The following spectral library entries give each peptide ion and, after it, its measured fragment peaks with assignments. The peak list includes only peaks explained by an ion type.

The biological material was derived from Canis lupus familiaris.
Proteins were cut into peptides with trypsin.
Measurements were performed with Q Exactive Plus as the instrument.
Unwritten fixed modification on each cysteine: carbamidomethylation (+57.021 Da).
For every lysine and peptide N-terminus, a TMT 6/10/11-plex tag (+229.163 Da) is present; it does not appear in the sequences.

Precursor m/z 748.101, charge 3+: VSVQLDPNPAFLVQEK
101.071 9 imm Q
102.056 6 imm E
120.081 44 imm F
141.102 14 internal-PA-CO
169.097 28 internal-PA
184.108 11 internal-PN-CO
212.103 48 internal-PN
229.118 5 internal-LD
230.170 53 tag ion
233.165 6 internal-FL-CO
261.159 5 internal-FL
316.166 24 internal-PAF
329.238 9 b_1
376.276 100 y_1
380.192 8 internal-PNPA
416.272 9 b_2
429.250 5 internal-PAFL
487.304 8 y_2-H2O
505.319 36 y_2
515.341 17 b_3
616.351 10 y_3-NH3
633.378 46 y_3
643.397 26 b_4
732.445 36 y_4
756.481 14 b_5
845.532 15 y_5
871.509 75 b_6
951.543 5 b_7-NH3
992.600 14 y_6
1082.606 36 b_8
1160.694 6 y_8
Assignment confidence: 99%